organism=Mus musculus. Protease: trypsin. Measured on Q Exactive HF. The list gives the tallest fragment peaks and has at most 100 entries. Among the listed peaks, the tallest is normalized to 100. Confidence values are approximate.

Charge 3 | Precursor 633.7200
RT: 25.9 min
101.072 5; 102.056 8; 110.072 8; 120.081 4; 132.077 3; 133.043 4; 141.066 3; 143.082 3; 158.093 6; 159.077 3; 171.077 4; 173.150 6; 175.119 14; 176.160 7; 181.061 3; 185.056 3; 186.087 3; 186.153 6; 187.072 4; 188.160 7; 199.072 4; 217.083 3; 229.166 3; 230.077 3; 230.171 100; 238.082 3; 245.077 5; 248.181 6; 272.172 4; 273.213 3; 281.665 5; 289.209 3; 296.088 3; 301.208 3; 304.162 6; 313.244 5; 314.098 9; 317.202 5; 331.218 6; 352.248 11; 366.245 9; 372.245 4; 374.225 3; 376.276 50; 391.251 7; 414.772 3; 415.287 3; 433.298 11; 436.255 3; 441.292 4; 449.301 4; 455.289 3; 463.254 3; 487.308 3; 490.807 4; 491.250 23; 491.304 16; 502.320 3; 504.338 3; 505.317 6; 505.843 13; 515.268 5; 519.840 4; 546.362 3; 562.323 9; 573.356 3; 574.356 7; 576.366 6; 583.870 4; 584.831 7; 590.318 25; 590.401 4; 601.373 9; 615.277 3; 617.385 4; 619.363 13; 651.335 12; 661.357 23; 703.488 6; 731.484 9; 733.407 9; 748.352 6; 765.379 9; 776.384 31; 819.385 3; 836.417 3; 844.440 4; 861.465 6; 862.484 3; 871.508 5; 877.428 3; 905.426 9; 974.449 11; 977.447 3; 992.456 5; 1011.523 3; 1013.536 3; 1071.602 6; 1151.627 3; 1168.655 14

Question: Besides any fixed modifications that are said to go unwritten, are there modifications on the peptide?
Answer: Yes, the peptide has a TMT 6/10/11-plex tag on the N-terminus, a TMT 6/10/11-plex tag on K3 and a TMT 6/10/11-plex tag on K11.

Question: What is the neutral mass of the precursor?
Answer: The neutral mass is 1898.138 Da, from (m/z − 1.00728) × 3.

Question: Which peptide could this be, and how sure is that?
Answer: {"(tmt)-SGK(tmt)PPLQNNEK(tmt)": "fairly high"}

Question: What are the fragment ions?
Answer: 101.07 immonium Q; 102.06 immonium E; 230.17 cleaved tag; 289.21 a1; 317.20 b1; 366.25 b3^2; 374.23 b2; 376.28 y1; 414.77 b4^2; 436.26 int(PPLQ); 487.31 y2-18; 505.32 y2; 519.84 b6^2; 583.87 b7^2; 584.83 y8^2; 619.36 y3; 703.49 a3; 731.48 b3; 733.41 y4; 844.44 y5-17; 861.47 y5; 1071.60 y7; 1151.63 y8-17; 1168.66 y8
Likely also present: (tmt)-TC(cam)VADESAANC(cam)DK(tmt)/3 at m/z 633.64, with 491.25 b2; 491.30 y2; 590.32 b3; 651.34 y3; 661.36 b4; 765.38 y4; 776.38 b5; 836.42 y5; 905.43 b6; 992.46 b7